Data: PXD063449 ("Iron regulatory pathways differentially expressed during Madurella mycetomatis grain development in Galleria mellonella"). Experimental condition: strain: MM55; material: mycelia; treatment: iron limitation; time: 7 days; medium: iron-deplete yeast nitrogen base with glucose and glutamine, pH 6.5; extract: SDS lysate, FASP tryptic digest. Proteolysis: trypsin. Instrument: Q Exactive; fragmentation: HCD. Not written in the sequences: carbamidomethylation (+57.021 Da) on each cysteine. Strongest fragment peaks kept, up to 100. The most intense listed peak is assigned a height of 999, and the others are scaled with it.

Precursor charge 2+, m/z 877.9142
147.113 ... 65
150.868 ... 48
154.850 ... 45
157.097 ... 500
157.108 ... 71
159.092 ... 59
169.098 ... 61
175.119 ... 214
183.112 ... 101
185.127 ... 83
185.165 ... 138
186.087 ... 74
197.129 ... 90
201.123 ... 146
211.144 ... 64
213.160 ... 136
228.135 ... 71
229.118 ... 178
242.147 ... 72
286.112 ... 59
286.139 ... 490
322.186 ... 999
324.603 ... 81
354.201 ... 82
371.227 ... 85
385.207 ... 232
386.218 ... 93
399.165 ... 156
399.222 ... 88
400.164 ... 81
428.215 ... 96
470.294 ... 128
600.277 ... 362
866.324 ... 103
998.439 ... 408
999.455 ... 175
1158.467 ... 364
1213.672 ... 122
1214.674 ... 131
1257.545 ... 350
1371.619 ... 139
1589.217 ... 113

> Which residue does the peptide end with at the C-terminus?
The residue is arginine (R).

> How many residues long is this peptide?
Residue count: 14.

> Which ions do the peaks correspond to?
y1 at 175.12 | y2 at 322.19 | y4 at 600.28 | y7 at 998.44 | y8 at 1158.47 | y9 at 1257.55 | b2 at 157.10 | b3 at 286.14 | b4 at 385.21 | y1-H2O at 157.11 | int(VL-CO) at 185.17 | int(VE-CO) at 201.12 | int(VL) at 213.16 | int(VE) at 229.12 | int(PWD) at 399.17 | immonium W at 159.09

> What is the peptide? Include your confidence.
GVEVLVCPWDYDFR
Estimated confidence: 99%